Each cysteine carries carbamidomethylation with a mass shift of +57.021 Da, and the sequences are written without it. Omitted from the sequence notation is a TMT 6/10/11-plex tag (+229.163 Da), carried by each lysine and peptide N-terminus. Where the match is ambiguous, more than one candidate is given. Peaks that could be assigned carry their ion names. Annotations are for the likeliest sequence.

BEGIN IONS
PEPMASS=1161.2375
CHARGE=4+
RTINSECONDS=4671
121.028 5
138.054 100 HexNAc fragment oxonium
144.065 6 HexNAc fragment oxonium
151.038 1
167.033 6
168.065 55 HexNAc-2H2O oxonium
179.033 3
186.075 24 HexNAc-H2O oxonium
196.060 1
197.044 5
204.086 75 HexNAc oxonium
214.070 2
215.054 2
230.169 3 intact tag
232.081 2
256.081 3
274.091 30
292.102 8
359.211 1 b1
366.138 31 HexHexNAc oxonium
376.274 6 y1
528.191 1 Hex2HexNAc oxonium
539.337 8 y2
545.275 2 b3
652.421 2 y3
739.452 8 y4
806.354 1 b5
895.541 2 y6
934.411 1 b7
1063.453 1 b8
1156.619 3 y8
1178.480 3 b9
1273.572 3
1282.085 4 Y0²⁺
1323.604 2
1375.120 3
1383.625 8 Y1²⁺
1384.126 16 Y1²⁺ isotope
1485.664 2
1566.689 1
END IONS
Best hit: EGETCGAEDNDTCGVSLYK carrying about 2077 Da of N-glycan of unsettled composition, taking the precursor as the M+2 isotope peak, 0.90
Observed mass: 4640.921 Da

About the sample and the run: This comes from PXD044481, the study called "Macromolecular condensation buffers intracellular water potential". Sample source (organism): Mus musculus. Sample conditions: material: primary lung fibroblasts; tmt channels: control, hypoosmotic, hyperosmotic, low temperature, high temperature (duplicates) mixed in one run. The protein sample was treated with trypsin for digestion. Fragmentation was carried out by HCD, with Q Exactive as the instrument.